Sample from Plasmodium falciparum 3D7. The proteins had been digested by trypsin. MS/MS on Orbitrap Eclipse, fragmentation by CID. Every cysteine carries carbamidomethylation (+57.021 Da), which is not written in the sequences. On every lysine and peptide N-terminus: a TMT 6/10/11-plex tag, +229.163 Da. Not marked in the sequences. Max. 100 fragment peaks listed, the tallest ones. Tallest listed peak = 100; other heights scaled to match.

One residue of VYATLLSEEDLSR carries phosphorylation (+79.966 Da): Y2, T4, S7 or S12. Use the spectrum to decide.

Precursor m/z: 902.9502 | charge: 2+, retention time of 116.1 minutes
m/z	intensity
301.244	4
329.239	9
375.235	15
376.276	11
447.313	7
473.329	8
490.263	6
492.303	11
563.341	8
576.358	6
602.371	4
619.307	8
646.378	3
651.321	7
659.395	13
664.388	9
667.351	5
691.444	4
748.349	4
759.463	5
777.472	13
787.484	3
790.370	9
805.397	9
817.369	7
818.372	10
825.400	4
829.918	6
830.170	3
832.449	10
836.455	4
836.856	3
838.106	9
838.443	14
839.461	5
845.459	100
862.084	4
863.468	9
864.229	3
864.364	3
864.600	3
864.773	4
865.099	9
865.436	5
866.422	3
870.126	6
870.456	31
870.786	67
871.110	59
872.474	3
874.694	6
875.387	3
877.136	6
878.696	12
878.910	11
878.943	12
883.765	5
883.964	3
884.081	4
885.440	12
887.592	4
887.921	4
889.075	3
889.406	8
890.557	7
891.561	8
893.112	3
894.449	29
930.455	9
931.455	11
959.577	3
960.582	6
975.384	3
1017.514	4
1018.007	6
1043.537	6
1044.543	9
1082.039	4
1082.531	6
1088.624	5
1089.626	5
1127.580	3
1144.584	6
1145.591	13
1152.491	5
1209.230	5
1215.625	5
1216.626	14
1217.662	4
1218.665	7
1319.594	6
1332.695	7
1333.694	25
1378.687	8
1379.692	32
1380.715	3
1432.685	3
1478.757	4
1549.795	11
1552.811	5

S7 is the modified position, so the peptide reads VYATLLS[+79.9663]EEDLSR. The assignment to S7 agrees with b4 at 664.388, b5 at 777.472 and b6 at 890.557, while the assignment to T4 does not. b2 at 492.303, b4 at 664.388 and b5 at 777.472 can be matched with the modification on S7, but not with it on Y2. S7 fits y3 at 375.235, y4 at 490.263 and y5 at 619.307; the alternative, S12, fails to.

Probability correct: 0.99
Assigned peaks: 301.244 a1, 329.239 b1, 375.235 y3, 490.263 y4, 492.303 b2, 563.341 b3, 619.307 y5, 646.378 b4-H2O, 664.388 b4, 748.349 y6, 759.463 b5-H2O, 777.472 b5, 817.369 y7-H3PO4, 890.557 b6, 930.455 y8-H3PO4, 931.455 y8-H3PO4 M+1, 959.577 b7-H3PO4, 1043.537 y9-H3PO4, 1088.624 b8-H3PO4, 1089.626 b8-H3PO4 M+1, 1144.584 y10-H3PO4, 1215.625 y11-H3PO4, 1217.662 b9-H3PO4, 1332.695 b10-H3PO4, 1378.687 y12-H3PO4